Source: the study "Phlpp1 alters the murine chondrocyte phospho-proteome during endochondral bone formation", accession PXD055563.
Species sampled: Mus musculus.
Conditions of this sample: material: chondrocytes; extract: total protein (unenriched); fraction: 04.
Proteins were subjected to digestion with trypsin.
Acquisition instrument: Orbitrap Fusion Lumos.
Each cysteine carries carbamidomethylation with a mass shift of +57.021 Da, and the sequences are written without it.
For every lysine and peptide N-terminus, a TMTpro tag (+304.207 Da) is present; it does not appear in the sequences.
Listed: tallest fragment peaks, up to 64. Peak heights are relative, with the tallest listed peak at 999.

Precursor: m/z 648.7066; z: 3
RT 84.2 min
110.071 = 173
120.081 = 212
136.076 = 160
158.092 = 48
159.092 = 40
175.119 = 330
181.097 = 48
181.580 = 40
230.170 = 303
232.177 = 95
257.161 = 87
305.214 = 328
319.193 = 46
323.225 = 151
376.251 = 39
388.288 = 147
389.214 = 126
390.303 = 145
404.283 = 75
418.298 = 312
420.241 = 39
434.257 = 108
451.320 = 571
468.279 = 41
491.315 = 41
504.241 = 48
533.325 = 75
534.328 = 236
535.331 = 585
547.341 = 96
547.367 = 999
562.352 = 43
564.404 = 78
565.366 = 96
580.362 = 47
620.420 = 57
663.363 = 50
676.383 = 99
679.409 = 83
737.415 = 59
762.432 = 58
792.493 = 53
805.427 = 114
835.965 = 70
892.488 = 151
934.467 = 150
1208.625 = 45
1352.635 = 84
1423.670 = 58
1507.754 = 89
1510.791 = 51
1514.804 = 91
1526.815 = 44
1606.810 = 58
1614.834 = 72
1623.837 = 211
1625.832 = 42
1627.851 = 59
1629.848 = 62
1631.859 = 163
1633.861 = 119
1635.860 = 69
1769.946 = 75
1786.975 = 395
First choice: LFNLSKEDDVR (prob. 99%)
Elemental formula: C74[13C]14H144N18[15N]4O26
Calculated monoisotopic mass: 1943.0973 Da
Precursor error: +0.3 ppm
Explained intensity: 23%
Backbone bonds with an ion: 8 of 10
Protein's organism: Mus musculus
Precursor neutral mass: 1943.098 Da
Fragment assignments: F immonium = 120.081; y1-17 = 158.092; y1 = 175.119; y2-17 = 257.161; tag ion = 305.214; y3 = 389.214; a1 = 390.303; b1 = 418.298; y4 = 504.241; b2 = 565.366; b3 = 679.409; b4 = 792.493; b9^2 = 835.965; y10 = 1526.815